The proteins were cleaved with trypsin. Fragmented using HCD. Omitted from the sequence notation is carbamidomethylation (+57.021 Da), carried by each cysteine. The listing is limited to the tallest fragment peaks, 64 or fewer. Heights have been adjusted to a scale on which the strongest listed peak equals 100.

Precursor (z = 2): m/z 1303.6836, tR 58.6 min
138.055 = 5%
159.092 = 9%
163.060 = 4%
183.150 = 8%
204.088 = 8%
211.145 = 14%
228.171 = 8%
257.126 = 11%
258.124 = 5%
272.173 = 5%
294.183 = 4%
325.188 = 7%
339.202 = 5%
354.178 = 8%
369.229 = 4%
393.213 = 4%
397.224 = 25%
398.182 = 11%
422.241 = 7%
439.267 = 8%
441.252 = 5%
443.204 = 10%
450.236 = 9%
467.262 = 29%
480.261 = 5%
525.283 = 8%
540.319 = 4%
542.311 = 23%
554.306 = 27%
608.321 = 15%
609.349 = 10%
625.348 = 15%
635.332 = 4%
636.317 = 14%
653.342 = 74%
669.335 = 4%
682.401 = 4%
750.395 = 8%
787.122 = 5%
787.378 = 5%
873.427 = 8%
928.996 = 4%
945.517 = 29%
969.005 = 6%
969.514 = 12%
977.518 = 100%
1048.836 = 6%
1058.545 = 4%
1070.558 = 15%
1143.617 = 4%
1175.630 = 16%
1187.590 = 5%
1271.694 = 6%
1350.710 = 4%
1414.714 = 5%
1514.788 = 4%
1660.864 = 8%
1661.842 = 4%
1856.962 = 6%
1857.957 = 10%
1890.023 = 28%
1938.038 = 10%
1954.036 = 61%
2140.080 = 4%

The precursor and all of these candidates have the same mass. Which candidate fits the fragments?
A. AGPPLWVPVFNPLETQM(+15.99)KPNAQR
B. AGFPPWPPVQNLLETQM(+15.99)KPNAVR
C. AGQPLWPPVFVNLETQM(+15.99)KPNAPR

C = AGQPLWPPVFVNLETQM(+15.99)KPNAPR. Tally of matched b and y ions: 0 for A, 0 for B and 18 for C.

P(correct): 99%
Interpreted peaks:
159.092 imm. W
183.150 int. PL-28
211.145 int. PL
257.126 b3
272.173 y2
294.183 int. PPV
339.202 int. QPL
354.178 b4
397.224 int. PLW
439.267 a5
441.252 int. PPVF
450.236 b5-17
467.262 b5
480.261 int. WPPV
525.283 int. QPLW
540.319 int. PPVFV
554.306 y5
625.348 a6
635.332 b6-18
636.317 b6-17
653.342 b6
682.401 y6
750.395 b7
928.996 y16(2+)
945.517 y17-64(2+)
969.005 y17-17(2+)
969.514 y17-17(2+) M+1
977.518 y17(2+)
1058.545 y9
1070.558 y18(2+)
1175.630 y20(2+)
1187.590 y10
1271.694 precursor-64(2+)
1350.710 y12-64
1414.714 y12
1660.864 y14
1856.962 y16
1857.957 y16 M+1
1890.023 y17-64
1954.036 y17